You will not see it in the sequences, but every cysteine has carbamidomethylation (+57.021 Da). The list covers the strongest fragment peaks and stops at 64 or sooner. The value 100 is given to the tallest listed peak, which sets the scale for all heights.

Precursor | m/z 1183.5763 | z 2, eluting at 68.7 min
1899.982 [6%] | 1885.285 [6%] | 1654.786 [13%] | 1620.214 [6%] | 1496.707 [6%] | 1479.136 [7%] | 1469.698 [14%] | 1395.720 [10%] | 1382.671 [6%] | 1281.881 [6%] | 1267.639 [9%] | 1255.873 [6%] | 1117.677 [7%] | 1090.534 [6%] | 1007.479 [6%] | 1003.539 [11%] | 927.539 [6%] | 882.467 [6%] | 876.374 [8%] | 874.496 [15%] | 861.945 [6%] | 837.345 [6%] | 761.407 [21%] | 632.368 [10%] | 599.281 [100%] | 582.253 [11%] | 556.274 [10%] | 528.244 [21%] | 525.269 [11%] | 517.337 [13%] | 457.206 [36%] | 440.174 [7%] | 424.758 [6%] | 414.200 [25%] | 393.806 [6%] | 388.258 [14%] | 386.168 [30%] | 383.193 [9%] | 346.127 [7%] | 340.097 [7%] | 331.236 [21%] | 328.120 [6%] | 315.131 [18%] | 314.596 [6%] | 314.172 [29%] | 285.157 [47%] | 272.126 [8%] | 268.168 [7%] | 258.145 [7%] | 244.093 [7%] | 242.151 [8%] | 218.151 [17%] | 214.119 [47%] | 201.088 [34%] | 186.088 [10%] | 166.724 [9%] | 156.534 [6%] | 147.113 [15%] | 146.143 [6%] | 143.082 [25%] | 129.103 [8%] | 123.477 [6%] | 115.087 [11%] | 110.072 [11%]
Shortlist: {"[+43.0058]-VAAENAIGQSDYTEIEDSVLAK": "very strong"}
PTMs: carbamylation on the N-terminus; Molecular formula: C100H160N26O40; Backbone bonds with an ion: 18 of 21; Taxon: Homo sapiens; Order not fixed by the main ion series: G8-Q9, Y12-T13, S18-V19
Assigned peaks: a1 at 115.087, y1-18 at 129.103, b1 at 143.082, y1 at 147.113, internal-NA at 186.088, internal-AE at 201.088, b2 at 214.119, y2 at 218.151, internal-AIG at 242.151, internal-EN at 244.093, internal-AAE at 272.126, b3 at 285.157, internal-AEN at 315.131, y3 at 331.236, internal-AAEN at 386.168, b4 at 414.200, y5 at 517.337, b5 at 528.244, b6-17 at 582.253, b6 at 599.281, y6 at 632.368, y7 at 761.407, y8 at 874.496, y9 at 1003.539, y11 at 1267.639, y12 at 1382.671, y13 at 1469.698, y15 at 1654.786

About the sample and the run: Origin (species): Homo sapiens. Protease: trypsin. Fragmentation mode: HCD.